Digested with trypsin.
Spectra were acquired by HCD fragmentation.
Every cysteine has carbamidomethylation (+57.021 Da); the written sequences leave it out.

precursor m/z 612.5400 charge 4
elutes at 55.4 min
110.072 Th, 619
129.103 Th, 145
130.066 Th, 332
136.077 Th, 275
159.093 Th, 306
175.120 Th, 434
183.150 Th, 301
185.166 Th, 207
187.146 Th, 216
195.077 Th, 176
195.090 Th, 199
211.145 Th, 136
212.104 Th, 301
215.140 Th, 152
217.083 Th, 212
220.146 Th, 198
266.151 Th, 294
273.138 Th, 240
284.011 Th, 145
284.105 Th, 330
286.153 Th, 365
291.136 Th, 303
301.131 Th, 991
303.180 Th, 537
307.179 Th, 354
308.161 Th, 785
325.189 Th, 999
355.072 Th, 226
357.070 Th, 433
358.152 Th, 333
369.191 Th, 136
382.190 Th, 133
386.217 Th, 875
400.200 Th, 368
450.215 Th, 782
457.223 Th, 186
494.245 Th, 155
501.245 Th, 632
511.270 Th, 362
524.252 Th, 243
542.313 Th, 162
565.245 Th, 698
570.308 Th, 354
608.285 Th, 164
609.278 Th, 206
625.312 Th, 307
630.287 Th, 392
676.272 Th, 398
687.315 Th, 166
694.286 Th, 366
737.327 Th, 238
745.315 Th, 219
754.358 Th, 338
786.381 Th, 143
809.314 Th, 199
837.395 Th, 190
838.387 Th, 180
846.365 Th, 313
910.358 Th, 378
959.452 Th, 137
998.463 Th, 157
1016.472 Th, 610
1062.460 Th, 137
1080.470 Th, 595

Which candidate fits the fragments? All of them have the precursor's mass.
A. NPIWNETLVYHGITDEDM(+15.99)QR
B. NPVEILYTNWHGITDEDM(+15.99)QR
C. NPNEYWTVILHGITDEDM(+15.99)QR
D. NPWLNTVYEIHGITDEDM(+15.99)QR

Pick A, NPIWNETLVYHGITDEDM(+15.99)QR.

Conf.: 0.99
Peaks accounted for: 175.120 -> y1, 303.180 -> y2, 450.215 -> y3, 565.245 -> y4, 694.286 -> y5, 809.314 -> y6, 910.358 -> y7, 1080.470 -> y9, 608.285 -> y15^3, 212.104 -> b2, 325.189 -> b3, 511.270 -> b4, 625.312 -> b5, 754.358 -> b6, 286.153 -> y2-NH3, 386.217 -> y3-CH4SO, 501.245 -> y4-CH4SO, 630.287 -> y5-CH4SO, 676.272 -> y5-H2O, 745.315 -> y6-CH4SO, 846.365 -> y7-CH4SO, 959.452 -> y8-CH4SO, 1016.472 -> y9-CH4SO, 1062.460 -> y9-H2O, 195.077 -> b2-NH3, 307.179 -> b3-H2O, 308.161 -> b3-NH3, 494.245 -> b4-NH3, 737.327 -> b6-NH3, 837.395 -> b7-H2O, 838.387 -> b7-NH3, 183.150 -> int(PI-CO), 187.146 -> int(TL-CO), 195.090 -> int(HG), 211.145 -> int(PI), 215.140 -> int(TL), 217.083 -> int(TD), 273.138 -> int(WN-CO), 301.131 -> int(WN), 358.152 -> int(YHG), 400.200 -> int(VYH), 457.223 -> int(VYHG), 110.072 -> immonium H, 136.077 -> immonium Y, 159.093 -> immonium W